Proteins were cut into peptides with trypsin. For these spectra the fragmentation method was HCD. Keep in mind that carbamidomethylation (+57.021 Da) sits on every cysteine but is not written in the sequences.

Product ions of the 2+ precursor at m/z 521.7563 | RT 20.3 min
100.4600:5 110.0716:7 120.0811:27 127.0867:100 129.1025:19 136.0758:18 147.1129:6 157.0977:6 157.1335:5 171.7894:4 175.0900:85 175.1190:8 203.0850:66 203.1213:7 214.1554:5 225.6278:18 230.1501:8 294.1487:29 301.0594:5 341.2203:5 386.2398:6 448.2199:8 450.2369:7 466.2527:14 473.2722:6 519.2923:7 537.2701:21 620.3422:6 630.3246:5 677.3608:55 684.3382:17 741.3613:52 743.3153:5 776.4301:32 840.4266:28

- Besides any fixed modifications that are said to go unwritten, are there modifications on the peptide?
  Yes. What should be reported: oxidation on M9.

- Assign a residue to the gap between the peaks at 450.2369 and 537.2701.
  The step is 87.0332; serine (S) has residue mass 87.0320 and matches it.

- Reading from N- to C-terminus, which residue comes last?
  Residue: lysine (K).

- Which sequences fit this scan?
  AMVGFSGVM(ox)K (prob. 99%)

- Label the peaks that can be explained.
  175.0900  a_2
203.0850  b_2
677.3608  y_7-CH4SO
741.3613  y_7
776.4301  y_8-CH4SO
294.1487  y_2
840.4266  y_8
120.0811  imm F
537.2701  y_5
129.1025  y_1-H2O
684.3382  y_6
230.1501  y_2-CH4SO
450.2369  y_4
147.1129  y_1
386.2398  y_4-CH4SO
473.2722  y_5-CH4SO
157.0977  internal VG
620.3422  y_6-CH4SO